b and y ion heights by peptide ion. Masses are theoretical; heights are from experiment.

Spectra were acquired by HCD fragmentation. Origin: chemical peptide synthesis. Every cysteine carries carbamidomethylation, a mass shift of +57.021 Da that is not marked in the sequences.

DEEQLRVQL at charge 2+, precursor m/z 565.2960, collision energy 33
132.102	16	y_1
245.077	100	b_2
260.160	10	y_2
359.229	5	y_3
374.119	24	b_3
386.185	9	b_6^2
435.719	1	b_7^2
502.178	10	b_4
515.330	73	y_4
615.262	4	b_5
628.414	85	y_5
756.473	86	y_6
771.363	45	b_6
870.432	23	b_7
885.515	90	y_7
998.490	14	b_8

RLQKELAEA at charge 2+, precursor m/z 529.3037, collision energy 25
219.098	11	y_2
270.192	3	b_2
290.135	11	y_3
328.198	2	b_5^2
384.740	9	b_6^2
398.251	18	b_3
403.219	3	y_4
420.259	21	b_7^2
484.780	100	b_8^2
526.346	11	b_4
532.261	4	y_5
655.389	13	b_5
660.356	4	y_6
768.473	28	b_6
839.510	44	b_7

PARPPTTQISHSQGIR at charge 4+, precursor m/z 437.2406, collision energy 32
169.097	9	b_2
175.119	27	y_1
211.629	19	b_4^2
260.156	5	b_5^2
310.679	18	b_6^2
325.198	12	b_3
345.224	22	y_3
349.191	28	y_6^2
392.707	25	y_7^2
425.226	28	b_12^3
425.233	28	b_8^2
449.249	19	y_8^2
473.283	23	y_4
481.775	8	b_9^2
513.278	12	y_9^2
525.291	13	b_10^2
526.622	21	y_14^3
550.301	100	y_15^3
560.315	100	y_5
563.802	14	y_10^2
620.352	9	b_6
697.374	29	y_6
711.378	12	y_13^2
721.399	7	b_7
784.406	37	y_7
849.458	9	b_8
897.490	12	y_8
1049.574	6	b_10

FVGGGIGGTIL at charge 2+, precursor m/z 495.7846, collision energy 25
132.102	100	y_1
245.186	37	y_2
247.144	19	b_2
531.293	15	b_6
645.336	9	b_8
744.425	8	y_9
746.383	54	b_9
859.467	24	b_10

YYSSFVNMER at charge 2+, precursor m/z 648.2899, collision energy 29
175.119	5	y_1
304.162	2	y_2
327.134	18	b_2
414.166	4	b_3
435.202	3	y_3
549.245	15	y_4
795.382	16	y_6
882.414	24	y_7
969.446	100	y_8
1132.509	12	y_9

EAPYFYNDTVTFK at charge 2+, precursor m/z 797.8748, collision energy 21
147.113	1	y_1
201.087	2	b_2
294.181	1	y_2
298.140	1	b_3
395.229	3	y_3
461.203	1	b_4
494.297	1	y_4
567.777	1	y_9^2
595.345	1	y_5
608.271	2	b_5
649.309	1	y_10^2
697.835	100	y_11^2
710.372	1	y_6
733.354	2	y_12^2
771.335	1	b_6
824.415	6	y_7
885.378	1	b_7
987.478	12	y_8
1134.547	8	y_9
1200.521	1	b_10
1297.610	2	y_10
1301.568	1	b_11
1394.663	3	y_11
1448.637	1	b_12

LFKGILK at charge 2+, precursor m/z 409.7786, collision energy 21
147.113	91	y_1
260.197	10	y_2
261.160	28	b_2
279.702	9	y_5^2
353.237	23	y_6^2
389.255	2	b_3
430.302	36	y_4
446.276	4	b_4
558.397	100	y_5
672.444	26	b_6
705.466	46	y_6

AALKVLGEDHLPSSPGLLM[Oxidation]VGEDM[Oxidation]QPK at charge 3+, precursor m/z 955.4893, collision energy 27
143.081	10	b_2
147.113	12	y_1
244.166	60	y_2
256.166	18	b_3
372.224	4	y_3
384.261	23	b_4
483.329	64	b_5
517.785	82	b_10^2
519.260	38	y_4
533.731	4	y_9^2
574.327	37	b_11^2
590.273	6	y_10^2
596.413	40	b_6
622.854	4	b_12^2
634.286	14	y_5
653.434	4	b_7
709.886	14	b_14^2
723.852	54	y_13^2
763.329	6	y_6
767.368	9	y_14^2
782.477	7	b_8
786.923	14	b_16^2
820.351	100	y_7
843.465	32	b_17^2
859.410	49	y_16^2
897.504	34	b_9
900.007	18	b_18^2
915.952	6	y_17^2
919.419	56	y_8
973.524	8	b_19^2
1023.059	4	b_20^2
1034.563	33	b_10
1041.995	4	y_19^2
1066.454	43	y_9
1135.027	10	y_21^2
1147.647	82	b_11
1173.604	5	b_23^2
1179.538	23	y_10
1191.569	9	y_22^2
1241.104	7	y_23^2
1305.151	4	y_24^2
1331.732	5	b_13
1349.644	5	y_12
1418.764	14	b_14
1446.697	21	y_13
1572.838	4	b_16
1685.922	5	b_17
1717.813	25	y_16
1799.006	4	b_18